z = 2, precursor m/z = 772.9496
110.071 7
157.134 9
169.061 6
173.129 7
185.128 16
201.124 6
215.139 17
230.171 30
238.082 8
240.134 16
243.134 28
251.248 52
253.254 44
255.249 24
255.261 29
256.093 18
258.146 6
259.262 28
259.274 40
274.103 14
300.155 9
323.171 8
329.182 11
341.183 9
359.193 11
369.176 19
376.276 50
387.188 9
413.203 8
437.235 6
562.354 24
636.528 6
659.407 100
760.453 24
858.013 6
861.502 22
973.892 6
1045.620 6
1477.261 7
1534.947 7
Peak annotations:
157.134	internal LA-CO
173.129	internal SL-CO
185.128	internal LA
201.124	internal SL
215.139	a_2
230.171	cleaved tag
240.134	internal GSL-H2O
243.134	b_2
256.093	internal EGS-H2O
258.146	internal GSL
274.103	internal EGS
300.155	b_3
329.182	internal GSLA
359.193	a_4
369.176	b_4-H2O
376.276	y_1
387.188	b_4
562.354	y_2
659.407	y_3
760.453	y_4
861.502	y_5
1045.620	y_7
Proposed peptide: IEGSLALTTPWK[TMT6plex], probability 99%
Mass error: +2.2 ppm
Explained intensity: 60%
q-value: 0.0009
Organism: Mytilus galloprovincialis
Neutral mass: 1543.885 Da
Order not shown by the fragments: I1-E2, A6-L7

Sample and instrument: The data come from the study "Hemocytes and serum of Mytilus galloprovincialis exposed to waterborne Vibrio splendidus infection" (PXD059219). Sample organism: Mytilus galloprovincialis. Protein digestion was performed with trypsin. The data come from LTQ Orbitrap Elite.